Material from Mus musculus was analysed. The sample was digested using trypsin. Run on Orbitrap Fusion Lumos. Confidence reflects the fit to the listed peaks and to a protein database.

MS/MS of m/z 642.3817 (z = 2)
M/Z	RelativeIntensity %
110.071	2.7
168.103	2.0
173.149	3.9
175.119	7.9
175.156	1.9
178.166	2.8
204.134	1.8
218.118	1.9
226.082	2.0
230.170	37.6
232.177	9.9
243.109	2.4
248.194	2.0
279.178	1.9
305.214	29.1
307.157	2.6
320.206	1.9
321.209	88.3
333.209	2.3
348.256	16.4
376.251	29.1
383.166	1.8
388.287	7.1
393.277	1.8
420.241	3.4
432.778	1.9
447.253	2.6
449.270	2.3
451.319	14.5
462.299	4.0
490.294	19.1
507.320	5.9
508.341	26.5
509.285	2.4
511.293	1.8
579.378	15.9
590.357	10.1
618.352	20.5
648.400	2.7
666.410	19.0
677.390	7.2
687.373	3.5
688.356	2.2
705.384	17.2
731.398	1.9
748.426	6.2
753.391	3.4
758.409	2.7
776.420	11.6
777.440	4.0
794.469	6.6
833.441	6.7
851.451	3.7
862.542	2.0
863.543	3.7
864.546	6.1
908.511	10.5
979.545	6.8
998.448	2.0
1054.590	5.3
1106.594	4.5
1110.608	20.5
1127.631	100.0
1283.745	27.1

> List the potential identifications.
(tmtpro)-ANQSAGK(tmtpro) (0.99)

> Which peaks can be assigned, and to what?
376.251 → b1
305.214 → whole tag
508.341 → y2
618.352 → b3
490.294 → b2
666.410 → y4
705.384 → b4
348.256 → a1
579.378 → y3
451.319 → y1
776.420 → b5
908.511 → y6
590.357 → a3
677.390 → a4
833.441 → b6
794.469 → y5
748.426 → a5
462.299 → a2
777.440 → y5-17
687.373 → b4-18
648.400 → y4-18
758.409 → b5-18
688.356 → b4-17

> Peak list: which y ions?
y1, y2, y3, y4, y5 and y6.

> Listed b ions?
b1, b2, b3, b4, b5 and b6.

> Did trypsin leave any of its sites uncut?
None were missed.